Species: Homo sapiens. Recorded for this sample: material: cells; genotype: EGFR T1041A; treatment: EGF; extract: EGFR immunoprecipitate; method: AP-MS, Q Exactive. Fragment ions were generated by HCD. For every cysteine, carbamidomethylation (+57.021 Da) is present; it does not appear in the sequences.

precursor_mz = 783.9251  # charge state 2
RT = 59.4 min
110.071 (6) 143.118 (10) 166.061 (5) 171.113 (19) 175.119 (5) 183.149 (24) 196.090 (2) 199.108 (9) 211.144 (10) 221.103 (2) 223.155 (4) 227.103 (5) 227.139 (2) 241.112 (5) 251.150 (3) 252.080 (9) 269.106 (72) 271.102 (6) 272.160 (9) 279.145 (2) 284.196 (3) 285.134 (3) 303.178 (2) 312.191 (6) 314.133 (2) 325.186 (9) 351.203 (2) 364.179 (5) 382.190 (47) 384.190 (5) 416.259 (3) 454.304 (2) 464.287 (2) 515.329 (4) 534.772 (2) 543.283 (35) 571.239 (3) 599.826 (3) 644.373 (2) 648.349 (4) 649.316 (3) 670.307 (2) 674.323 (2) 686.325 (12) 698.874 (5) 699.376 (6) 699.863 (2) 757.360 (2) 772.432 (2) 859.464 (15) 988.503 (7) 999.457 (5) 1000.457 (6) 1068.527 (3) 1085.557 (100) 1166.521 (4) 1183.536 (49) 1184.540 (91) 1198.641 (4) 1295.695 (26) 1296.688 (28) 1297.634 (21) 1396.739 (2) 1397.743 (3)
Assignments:
ion	m/z
a2	143.118
b2	171.113
y1	175.119
b3	272.160
y2	303.178
TPI internal	312.191
PES internal	314.133
b4-H2O	351.203
y3	416.259
b5-H2O	464.287
y4	515.329
y9-NH3 2+	534.772
y9 2+	543.283
PESQE internal	571.239
y10 2+	599.826
y5	644.373
y11 2+	648.349
PESQEV internal	670.307
y12 2+	698.874
y12 2+ M+1	699.376
y6	772.432
y7	859.464
y8	988.503
y9-NH3	1068.527
y9	1085.557
y10	1198.641
y11	1295.695
y11 M+1	1296.688
y12	1396.739
y12 M+1	1397.743
Candidate sequences:
1) AVTPIPESQEVLQR (prob. 0.99)
PTMs: none
Molecular formula: C68H115N19O23
Monoisotopic mass: 1565.8413 Da
Precursor mass error: -3.6 ppm
Source protein: Dedicator of cytokinesis protein 4 (DOCK4, Q8N1I0)